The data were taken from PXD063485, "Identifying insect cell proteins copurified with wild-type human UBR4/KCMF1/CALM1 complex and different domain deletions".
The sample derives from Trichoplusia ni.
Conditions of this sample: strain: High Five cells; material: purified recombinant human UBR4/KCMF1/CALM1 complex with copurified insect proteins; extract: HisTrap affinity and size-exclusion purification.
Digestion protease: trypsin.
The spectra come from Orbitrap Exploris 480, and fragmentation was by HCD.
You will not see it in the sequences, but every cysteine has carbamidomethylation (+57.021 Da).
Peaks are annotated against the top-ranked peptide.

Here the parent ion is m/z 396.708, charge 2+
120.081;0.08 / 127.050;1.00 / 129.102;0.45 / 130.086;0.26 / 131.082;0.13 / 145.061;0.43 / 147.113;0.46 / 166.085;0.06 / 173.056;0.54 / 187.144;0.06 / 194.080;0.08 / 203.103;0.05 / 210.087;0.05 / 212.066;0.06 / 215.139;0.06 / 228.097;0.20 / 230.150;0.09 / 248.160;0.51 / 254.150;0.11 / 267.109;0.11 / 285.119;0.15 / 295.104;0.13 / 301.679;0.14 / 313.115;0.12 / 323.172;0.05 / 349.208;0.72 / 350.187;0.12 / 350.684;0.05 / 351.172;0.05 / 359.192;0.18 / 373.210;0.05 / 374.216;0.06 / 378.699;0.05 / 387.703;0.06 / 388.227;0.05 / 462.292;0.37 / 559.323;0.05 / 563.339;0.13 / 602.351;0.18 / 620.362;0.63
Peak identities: 147.11: y1 +K; 248.16: y2 +T; 349.21: y3 +T; 462.29: y4 +I; 563.34: y5 +T; 620.36: y6 +G; 173.06: b2 +GD; 129.10: y1-H2O; 130.09: y1-NH3; 230.15: y2-H2O; 602.35: y6-H2O; 301.68: y6-H2O^2; 359.19: y7-H2O^2; 212.07: b3-H2O; 313.12: b4-H2O; 145.06: a2; 387.70: precursor-H2O^2; 187.14: int TI-CO; 203.10: int TT; 215.14: int TI; 373.21: int GTIT
Rank 1: GDGTITTK (confident)
Elemental formula: C32H57N9O14; Calculated mass: 791.4025 Da; Share of listed intensity explained: 68%; Bond coverage: 6 of 7; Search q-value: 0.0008; Protein match: Calmodulin isoform X1 (LOC113505800, A0A7E5WVW2); Protein positions: 28-35; Taxon: Trichoplusia ni; Measured neutral mass: 791.401 Da; Cleavage: one end was not made by the enzyme; Order taken from the database: G1-D2